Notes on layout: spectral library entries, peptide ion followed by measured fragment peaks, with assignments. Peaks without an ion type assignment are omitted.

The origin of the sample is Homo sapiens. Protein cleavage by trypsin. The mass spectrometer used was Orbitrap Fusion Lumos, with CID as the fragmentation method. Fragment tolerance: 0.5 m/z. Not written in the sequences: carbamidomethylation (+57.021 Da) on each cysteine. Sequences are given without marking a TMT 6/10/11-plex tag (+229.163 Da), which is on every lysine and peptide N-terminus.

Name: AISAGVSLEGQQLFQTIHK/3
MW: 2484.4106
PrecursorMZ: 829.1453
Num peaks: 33
376.37 451 y1
414.36 126 b2
513.42 999 y2
529.44 111 b9^2
572.47 150 b4
626.50 414 y3
629.47 155 b5
677.11 157 b12-18^2
686.02 538 b12^2
714.92 179 y10^2
727.52 539 y4
728.54 664 b6
742.55 765 b13^2
797.57 175 b7-18
815.67 247 b7
838.58 160 y5-17
855.63 279 y5
879.68 114 y13^2
910.62 188 b8-18
921.77 303 b16-18^2
928.80 290 b8
930.71 207 b16^2
1002.68 687 y6
1036.69 135 y17^2
1055.77 441 b18^2
1057.71 645 b9
1114.78 181 b10
1115.75 284 y7
1242.76 289 b11
1243.85 129 y8
1370.82 217 b12
1483.95 241 b13
1630.95 151 b14
ID confidence: confident, 99%